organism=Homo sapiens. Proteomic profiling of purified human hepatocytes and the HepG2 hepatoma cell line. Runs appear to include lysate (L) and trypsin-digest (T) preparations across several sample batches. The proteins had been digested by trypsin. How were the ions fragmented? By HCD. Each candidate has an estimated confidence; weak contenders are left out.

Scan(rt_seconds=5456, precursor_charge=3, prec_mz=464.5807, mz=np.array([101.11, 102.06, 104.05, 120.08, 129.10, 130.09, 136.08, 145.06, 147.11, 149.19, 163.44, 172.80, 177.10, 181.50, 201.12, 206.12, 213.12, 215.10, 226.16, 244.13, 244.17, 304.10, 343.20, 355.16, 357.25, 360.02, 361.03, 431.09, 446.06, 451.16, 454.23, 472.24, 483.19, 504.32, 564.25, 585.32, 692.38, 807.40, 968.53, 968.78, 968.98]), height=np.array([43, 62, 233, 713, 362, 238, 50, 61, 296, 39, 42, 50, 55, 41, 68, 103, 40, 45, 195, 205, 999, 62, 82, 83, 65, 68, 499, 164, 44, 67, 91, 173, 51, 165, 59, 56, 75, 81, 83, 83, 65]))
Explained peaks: 147.11 (y1) | 244.17 (y2) | 357.25 (y3) | 504.32 (y4) | 692.38 (y6) | 807.40 (y7) | 244.13 (b2) | 343.20 (b3) | 472.24 (b4) | 585.32 (b5) | 129.10 (y1-H2O) | 130.09 (y1-NH3) | 226.16 (y2-H2O) | 454.23 (b4-H2O) | 101.11 (a1) | 215.10 (internal DV) | 304.10 (internal N(+0.98)GM) | 451.16 (internal N(+0.98)GMF) | 102.06 (immonium E) | 104.05 (immonium M) | 120.08 (immonium F)
Ranking: {"KDVEIN(+0.98)GMFIPK": "99%"}
Elemental formula: C63H102N14O19S
Precursor mass error: +2.6 ppm
Backbone bonds with an ion: 9 of 11
Order not shown by the fragments: K1-D2, G7-M8